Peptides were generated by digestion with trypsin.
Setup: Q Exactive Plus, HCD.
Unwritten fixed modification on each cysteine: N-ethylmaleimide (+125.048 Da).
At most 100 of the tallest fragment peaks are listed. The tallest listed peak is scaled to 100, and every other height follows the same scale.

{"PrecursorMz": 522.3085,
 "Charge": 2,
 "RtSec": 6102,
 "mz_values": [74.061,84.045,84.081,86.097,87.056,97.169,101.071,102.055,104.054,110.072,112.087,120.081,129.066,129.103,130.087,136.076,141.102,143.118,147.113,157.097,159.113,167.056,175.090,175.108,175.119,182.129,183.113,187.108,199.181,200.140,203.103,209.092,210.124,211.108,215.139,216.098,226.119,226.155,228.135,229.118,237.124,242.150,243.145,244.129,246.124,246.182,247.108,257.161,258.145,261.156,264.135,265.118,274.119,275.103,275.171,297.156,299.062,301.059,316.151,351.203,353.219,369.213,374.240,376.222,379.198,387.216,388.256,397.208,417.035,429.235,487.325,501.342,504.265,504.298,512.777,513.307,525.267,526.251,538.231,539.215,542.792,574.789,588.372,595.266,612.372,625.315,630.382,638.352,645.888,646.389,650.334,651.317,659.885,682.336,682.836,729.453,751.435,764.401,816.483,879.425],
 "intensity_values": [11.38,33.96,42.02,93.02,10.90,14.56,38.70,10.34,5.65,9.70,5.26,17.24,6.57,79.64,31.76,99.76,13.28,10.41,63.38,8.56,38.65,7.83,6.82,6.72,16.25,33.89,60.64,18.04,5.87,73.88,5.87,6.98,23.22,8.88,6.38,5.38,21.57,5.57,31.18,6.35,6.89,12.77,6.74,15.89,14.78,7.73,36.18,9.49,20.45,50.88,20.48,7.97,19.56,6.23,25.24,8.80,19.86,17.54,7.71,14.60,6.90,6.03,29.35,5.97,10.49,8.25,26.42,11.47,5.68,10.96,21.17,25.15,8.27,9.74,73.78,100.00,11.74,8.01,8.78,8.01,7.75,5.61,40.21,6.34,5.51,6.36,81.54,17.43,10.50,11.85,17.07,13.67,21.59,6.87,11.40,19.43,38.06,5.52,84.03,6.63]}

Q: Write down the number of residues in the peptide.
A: The peptide has 9 residues.

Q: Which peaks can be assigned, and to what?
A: Imm-E-H2O at 84.045, Imm-K-NH3 at 84.081, Imm-L/I at 86.097, a1 at 101.071, Imm-E at 102.055, y1-H2O at 129.103, y1-NH3 at 130.087, y1 at 147.113, a2 at 200.140, b2-H2O at 210.124, b2-NH3 at 211.108, b2 at 228.135, y2-H2O at 257.161, y2-NH3 at 258.145, y2 at 275.171, b3-H2O at 297.156, int SVE at 316.151, y3 at 388.256, b4-NH3 at 397.208, int SVEI at 429.235, y4 at 501.342, precursor-H2O++ at 513.307, b5-H2O at 525.267, b5-NH3 at 526.251, y5-H2O at 612.372, y5 at 630.382, b6-H2O at 638.352, y6 at 729.453, b7-H2O at 751.435, y7 at 816.483

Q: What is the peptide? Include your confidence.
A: QVSVEILQK (secure, 99%)

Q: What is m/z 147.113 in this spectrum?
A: It is y1 at m/z 147.113: the last residue (K), charge 1+.